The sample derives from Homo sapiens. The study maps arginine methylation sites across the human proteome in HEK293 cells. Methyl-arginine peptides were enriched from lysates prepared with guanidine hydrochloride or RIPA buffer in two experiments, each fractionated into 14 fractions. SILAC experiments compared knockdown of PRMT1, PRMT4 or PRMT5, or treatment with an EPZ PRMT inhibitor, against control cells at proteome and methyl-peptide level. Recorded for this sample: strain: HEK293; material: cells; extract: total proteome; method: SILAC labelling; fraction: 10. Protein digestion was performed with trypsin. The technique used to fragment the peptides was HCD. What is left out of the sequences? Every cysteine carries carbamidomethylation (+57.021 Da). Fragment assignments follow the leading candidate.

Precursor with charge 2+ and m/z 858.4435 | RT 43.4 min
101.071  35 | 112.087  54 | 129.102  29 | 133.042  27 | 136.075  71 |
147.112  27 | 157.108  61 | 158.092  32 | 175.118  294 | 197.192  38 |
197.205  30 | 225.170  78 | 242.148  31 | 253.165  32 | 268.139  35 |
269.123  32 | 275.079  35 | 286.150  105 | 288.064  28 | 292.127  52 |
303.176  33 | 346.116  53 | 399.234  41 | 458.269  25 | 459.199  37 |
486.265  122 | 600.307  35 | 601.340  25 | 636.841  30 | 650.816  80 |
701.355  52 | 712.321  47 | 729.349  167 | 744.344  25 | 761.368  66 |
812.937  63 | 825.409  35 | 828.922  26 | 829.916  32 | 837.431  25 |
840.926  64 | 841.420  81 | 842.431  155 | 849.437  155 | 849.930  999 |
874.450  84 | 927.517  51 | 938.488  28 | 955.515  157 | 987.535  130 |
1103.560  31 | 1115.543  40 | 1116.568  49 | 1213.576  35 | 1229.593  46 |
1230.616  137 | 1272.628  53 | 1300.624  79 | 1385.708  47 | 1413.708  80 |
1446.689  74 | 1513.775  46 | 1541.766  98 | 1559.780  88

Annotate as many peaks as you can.
175.118 y1 +R; 303.176 y2 +Q; 601.340 y5 +NAL; 761.368 y6 +C; 874.450 y7 +I; 987.535 y8 +I; 1116.568 y9 +E; 1230.616 y10 +N; 1446.689 y12 +SE; 1559.780 y13 +L; 486.265 b4; 600.307 b5 +N; 729.349 b6 +E; 842.431 b7 +I; 955.515 b8 +I; 1115.543 b9 +C; 1229.593 b10 +N; 1300.624 b11 +A; 650.816 b11^2+; 1413.708 b12 +L; 1541.766 b13 +Q; 157.108 y1-18; 158.092 y1-17; 286.150 y2-17; 399.234 y3-17; 744.344 y6-17; 253.165 b2-17; 712.321 b6-17; 825.409 b7-17; 938.488 b8-17; 458.269 a4; 701.355 a6; 927.517 a8; 1272.628 a11; 1385.708 a12; 1513.775 a13; 849.437 parent-18^2+; 849.930 parent-17^2+; 242.148 int LQ; 275.079 int CN; 346.116 int CNA; 459.199 int ICNA; 101.071 immonium Q; 112.087 immonium R-17; 133.042 immonium C(cam)

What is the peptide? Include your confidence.
RLSENEIICNALQR (0.99)

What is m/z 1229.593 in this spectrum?
m/z: 1229.593 | Ion: b10 | Description: the first 10 residues (RLSENEIICN), charge 1+